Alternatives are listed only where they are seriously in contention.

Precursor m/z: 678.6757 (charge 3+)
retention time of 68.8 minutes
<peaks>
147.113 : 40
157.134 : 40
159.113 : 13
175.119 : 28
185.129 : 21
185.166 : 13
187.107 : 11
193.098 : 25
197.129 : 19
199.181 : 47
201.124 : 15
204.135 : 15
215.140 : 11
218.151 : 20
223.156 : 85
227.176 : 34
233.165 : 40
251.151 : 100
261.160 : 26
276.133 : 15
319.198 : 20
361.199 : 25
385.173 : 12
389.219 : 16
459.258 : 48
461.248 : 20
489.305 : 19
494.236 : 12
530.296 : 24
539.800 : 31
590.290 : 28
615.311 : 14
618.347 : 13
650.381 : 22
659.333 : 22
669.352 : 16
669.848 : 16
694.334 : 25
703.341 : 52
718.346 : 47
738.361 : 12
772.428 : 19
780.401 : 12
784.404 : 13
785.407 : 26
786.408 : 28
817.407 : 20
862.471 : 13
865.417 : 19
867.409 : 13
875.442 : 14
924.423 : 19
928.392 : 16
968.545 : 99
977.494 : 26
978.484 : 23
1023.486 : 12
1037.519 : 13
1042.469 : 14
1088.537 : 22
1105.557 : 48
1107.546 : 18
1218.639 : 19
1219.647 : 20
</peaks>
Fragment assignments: y1 +R at 175.119, y4 +AQS at 461.248, y5 +E at 590.290, y6 +Q at 718.346, y7 +F at 865.417, y9 +GT at 1023.486, y13(2+) at 703.341, b2 +LL at 227.176, y13-H2O(2+) at 694.334, a2 at 199.181
First choice: LLSDSLPPSTGTFQEAQSR
Certainty: 90%
Molecular formula: C87H140N24O32 | Monoisotopic mass: 2033.0065 Da | Precursor mass error: -0.6 ppm | Intensity explained: 19% | Bond coverage: 8 of 18 | Organism: Homo sapiens | Measured neutral mass: 2033.005 Da | Order not fixed by the main ion series: S3-L6, P7-T10, G11-T12, A16-S18

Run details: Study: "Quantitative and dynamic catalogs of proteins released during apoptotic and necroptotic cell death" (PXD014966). The sample was sourced from Homo sapiens. The study maps proteins released by human myeloid cells undergoing TNF-induced apoptosis or necroptosis using label-free proteomics in time-course experiments. These runs are total proteomes of cells treated with vehicle, a caspase inhibitor, or TNF plus a SMAC mimetic for 1 to 7 hours. Sample details: time: 7 h; method: label-free. Digestion: trypsin. Fragmented by HCD.